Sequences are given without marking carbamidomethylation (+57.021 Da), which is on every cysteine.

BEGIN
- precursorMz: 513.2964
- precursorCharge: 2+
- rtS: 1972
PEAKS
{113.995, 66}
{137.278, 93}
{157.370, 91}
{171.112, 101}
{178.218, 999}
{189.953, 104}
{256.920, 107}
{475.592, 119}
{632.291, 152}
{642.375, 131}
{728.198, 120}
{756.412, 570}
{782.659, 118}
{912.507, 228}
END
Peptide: IGVNQPK(gg)R
Assignment confidence: secure
Modifications: a diglycine remnant of ubiquitin on K7; Chemical formula: C43H76N16O13; Theoretical neutral mass: 1024.5778 Da; Precursor error: +0.5 ppm; Cleavages seen: 4 of 7; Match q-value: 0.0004; Protein match: T-complex protein 1 subunit beta (CCT2, P78371); Protein positions: 224-231; Precursor neutral mass: 1024.578 Da; Order not shown by the fragments: Q5-R8
Assignments:
m/z 171.112: b2
m/z 642.375: y4
m/z 756.412: y5
m/z 912.507: y7

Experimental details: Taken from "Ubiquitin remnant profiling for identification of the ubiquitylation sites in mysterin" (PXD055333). Organism(s): Homo sapiens. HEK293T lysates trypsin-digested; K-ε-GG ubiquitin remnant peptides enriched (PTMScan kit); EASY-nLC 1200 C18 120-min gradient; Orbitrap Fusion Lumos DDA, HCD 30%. The sample: strain: HEK293T; material: cells; genotype: mysterin RING finger and ATPase mutant (H4014N/K2426A/K2775A) overexpression; extract: K-ε-GG ubiquitin remnant peptide enrichment. Proteolytic enzyme: trypsin. Recorded with HCD fragmentation (instrument: Orbitrap Fusion Lumos).